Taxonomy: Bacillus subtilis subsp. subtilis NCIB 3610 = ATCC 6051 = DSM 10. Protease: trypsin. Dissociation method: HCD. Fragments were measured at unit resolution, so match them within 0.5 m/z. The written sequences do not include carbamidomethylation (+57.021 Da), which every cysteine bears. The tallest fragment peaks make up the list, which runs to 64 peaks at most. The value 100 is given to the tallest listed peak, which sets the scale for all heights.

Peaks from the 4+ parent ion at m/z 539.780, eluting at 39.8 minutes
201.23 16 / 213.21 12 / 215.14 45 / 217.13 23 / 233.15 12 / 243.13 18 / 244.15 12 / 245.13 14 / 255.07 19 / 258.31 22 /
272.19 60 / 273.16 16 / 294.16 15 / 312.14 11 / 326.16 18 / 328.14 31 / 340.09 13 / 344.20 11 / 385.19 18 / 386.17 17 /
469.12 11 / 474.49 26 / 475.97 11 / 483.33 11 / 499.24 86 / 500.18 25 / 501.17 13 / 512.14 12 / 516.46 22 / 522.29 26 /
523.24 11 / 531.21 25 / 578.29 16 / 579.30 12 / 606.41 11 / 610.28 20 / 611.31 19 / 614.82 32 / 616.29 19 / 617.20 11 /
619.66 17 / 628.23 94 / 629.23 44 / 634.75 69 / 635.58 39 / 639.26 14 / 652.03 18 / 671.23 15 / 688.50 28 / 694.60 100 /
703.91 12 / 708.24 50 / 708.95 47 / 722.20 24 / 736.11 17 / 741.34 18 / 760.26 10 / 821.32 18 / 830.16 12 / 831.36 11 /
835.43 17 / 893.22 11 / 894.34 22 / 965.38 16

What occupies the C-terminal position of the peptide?
That is arginine (R).

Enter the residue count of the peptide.
Peptide length = 21 residues.

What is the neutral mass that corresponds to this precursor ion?
A neutral mass of 2155.091 Da follows from (m/z − 1.00728) × 4.

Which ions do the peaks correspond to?
272.19 [y2 +PR]; 385.19 [y3 +I]; 499.24 [y4 +N]; 628.23 [y5 +E]; 741.34 [y6 +I]; 760.26 [b8]; 606.41 [b13++]; 634.75 [b14++ +G]; 708.24 [b15++ +F]; 610.28 [y5-H2O]; 245.13 [a3]; 255.07 [b3-H2O or y2-NH3]; 500.18 [y4 isotope]; 629.23 [y5 isotope]

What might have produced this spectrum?
* SGKIDGMAHVTGGGFIENIPR (prob. 0.99)

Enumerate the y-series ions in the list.
y2, y3, y4, y5 and y6.

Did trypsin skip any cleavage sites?
1 in total, after K3.